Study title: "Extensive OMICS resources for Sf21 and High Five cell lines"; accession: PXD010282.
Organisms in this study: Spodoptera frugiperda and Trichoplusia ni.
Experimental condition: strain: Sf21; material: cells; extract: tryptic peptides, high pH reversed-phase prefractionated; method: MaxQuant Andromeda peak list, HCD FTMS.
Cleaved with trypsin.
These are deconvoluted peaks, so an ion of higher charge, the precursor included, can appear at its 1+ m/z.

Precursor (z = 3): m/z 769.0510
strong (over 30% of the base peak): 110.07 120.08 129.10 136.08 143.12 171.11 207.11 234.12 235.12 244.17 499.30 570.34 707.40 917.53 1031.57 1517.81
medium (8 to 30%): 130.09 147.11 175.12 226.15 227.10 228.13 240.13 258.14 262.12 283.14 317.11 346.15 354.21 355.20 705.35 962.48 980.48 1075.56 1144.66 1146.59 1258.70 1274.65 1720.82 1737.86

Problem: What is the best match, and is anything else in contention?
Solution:
  GISFYSNDYNINPIHAPINR 0.99

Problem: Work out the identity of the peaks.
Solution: 175.12 [y(1)] | 499.30 [y(4)] | 570.34 [y(5)] | 707.40 [y(6)] | 917.53 [y(8)] | 1031.57 [y(9)] | 1144.66 [y(10)] | 1258.70 [y(11)] | 1737.86 [y(15)] | 171.11 [b(2)] | 258.14 [b(3)] | 240.13 [b(3)-H2O] | 143.12 [a(2)] | 228.13 [int(NI)] | 317.11 [int(SND)] | 110.07 [H immonium] | 120.08 [F immonium] | 136.08 [Y immonium]